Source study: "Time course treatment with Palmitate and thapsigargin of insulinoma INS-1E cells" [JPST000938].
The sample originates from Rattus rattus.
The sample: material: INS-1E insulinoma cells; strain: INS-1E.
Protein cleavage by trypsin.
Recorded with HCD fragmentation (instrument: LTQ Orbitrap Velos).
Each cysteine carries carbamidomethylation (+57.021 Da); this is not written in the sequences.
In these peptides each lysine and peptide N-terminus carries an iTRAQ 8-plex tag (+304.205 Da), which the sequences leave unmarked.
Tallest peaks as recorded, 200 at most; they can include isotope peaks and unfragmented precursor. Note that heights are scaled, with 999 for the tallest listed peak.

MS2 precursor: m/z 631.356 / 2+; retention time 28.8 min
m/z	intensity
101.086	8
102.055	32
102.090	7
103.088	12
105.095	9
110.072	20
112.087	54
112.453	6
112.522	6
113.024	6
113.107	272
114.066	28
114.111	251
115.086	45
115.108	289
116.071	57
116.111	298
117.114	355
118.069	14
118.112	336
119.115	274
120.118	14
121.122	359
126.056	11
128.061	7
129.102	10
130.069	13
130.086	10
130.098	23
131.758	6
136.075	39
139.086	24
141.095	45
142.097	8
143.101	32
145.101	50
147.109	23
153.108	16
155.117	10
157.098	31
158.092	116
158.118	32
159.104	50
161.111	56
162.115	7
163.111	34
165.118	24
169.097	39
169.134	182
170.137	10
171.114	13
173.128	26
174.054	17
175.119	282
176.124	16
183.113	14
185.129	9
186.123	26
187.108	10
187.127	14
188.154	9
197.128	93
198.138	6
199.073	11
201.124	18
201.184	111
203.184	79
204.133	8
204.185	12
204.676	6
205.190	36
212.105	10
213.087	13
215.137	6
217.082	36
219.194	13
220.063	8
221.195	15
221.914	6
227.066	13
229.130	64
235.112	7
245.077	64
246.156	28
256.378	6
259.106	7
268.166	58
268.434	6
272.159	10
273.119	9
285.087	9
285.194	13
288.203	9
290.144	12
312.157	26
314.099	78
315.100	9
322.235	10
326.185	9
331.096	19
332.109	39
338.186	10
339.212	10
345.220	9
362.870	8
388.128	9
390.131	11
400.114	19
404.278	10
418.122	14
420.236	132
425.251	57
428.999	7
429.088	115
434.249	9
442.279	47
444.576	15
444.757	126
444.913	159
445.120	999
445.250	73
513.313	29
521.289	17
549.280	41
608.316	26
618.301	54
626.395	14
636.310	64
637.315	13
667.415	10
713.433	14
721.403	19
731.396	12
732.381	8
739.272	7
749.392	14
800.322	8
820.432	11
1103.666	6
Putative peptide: DESLAPVAR [very strong, 99%]
Mods: only the fixed ones | Calculated mass: 1260.6981 Da | Intensity explained: 50% | Bonds covered: 8 of 8 | Protein: Similar to human chromosome 6 open reading frame 132 (C9h6orf132, A0A8I6A9H1) | Location: 997-1005 | Neutral mass: 1260.697 Da | Stretches of unproven order: none
Interpreted peaks: reporter 121.122, reporter 117.114, reporter 118.112, reporter 116.111, reporter 115.108, y1 175.119, reporter 119.115, reporter 113.107, reporter 114.111, b1 420.236, y1-NH3 158.092, y2-NH3 229.130, b3 636.310, internal APV 268.166, y4-NH3 425.251, b3-H2O 618.301, immonium R-NH3 112.087, y4 442.279, b2 549.280, immonium E 102.055, y5 513.313, y2 246.156, a3 608.316, a4 721.403, a2 521.289, y1 iso1 176.124, y7 713.433, b4 749.392, reporter 120.118, y6 626.395, b3 iso1 637.315, b4-H2O 731.396, b5 820.432, internal SLA 272.159, y3 345.220